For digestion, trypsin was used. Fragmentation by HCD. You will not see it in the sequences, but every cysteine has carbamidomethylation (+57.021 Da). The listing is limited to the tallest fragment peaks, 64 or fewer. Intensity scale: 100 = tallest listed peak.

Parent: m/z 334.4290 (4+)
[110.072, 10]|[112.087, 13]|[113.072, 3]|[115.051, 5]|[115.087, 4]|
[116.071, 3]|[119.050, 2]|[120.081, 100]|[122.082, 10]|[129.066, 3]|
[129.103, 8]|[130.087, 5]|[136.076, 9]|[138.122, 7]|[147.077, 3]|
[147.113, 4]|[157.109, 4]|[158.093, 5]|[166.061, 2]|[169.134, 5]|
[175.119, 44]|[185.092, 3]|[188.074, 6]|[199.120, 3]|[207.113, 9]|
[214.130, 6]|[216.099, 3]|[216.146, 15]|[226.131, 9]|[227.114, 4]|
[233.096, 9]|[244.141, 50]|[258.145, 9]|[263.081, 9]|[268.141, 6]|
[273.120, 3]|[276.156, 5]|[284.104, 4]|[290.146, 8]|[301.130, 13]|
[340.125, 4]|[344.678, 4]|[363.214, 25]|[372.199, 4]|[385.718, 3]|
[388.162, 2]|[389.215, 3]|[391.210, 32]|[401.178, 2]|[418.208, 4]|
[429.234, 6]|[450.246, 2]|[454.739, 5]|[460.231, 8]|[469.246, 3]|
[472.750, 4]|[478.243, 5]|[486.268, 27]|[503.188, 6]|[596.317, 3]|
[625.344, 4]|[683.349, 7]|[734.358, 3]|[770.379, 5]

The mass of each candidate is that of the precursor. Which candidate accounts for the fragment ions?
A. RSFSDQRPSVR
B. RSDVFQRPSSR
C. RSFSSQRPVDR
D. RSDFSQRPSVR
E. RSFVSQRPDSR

Answer: C
b and y ions matched: 6 for A, 2 for B, 10 for C, 2 for D and 4 for E.

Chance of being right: 99%
Interpreted peaks:
Imm-R-NH3 112.087
Imm-F 120.081
y1-H2O 157.109
y1-NH3 158.093
y1 175.119
int. SQ 216.099
a2 216.146
b2-H2O 226.131
b2-NH3 227.114
b2 244.141
y2-NH3 273.120
y2 290.146
a3 363.214
int. SQR 372.199
y6 2+ 385.718
y3 389.215
b3 391.210
y7 2+ 429.234
a4 450.246
b4-H2O 460.231
y4-NH3 469.246
y8 2+ 472.750
b4 478.243
y4 486.268
y5-NH3 625.344